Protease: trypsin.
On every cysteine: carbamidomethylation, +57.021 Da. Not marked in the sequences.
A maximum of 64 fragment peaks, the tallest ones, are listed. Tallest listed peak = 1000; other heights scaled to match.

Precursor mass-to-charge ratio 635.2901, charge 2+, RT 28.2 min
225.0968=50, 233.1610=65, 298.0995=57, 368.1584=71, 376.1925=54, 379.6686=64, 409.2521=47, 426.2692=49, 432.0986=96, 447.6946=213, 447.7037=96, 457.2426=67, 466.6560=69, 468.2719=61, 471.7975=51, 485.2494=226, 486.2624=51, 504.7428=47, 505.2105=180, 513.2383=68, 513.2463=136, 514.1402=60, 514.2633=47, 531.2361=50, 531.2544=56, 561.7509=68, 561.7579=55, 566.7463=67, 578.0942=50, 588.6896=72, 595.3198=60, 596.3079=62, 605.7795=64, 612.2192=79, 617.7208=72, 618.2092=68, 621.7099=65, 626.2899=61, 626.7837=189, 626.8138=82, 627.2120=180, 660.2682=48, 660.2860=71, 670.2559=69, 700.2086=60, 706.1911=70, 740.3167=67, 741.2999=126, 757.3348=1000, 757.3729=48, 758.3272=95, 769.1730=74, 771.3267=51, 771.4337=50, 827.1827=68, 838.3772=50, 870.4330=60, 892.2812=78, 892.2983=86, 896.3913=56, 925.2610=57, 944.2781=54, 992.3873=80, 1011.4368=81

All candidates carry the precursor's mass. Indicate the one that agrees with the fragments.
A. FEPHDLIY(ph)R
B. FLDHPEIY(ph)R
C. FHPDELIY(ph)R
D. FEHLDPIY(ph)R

Candidate B: FLDHPEIY(ph)R.

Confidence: 99%
Ion assignments: 233.1610: a2, 376.1925: b3, 447.6946: y6 2+, 485.2494: a4, 505.2105: y7 2+, 513.2463: b4, 531.2361: y3, 561.7509: y8 2+, 626.2899: precursor-H2O 2+, 626.7837: precursor-NH3 2+, 660.2682: y4, 757.3348: y5, 992.3873: y7-NH3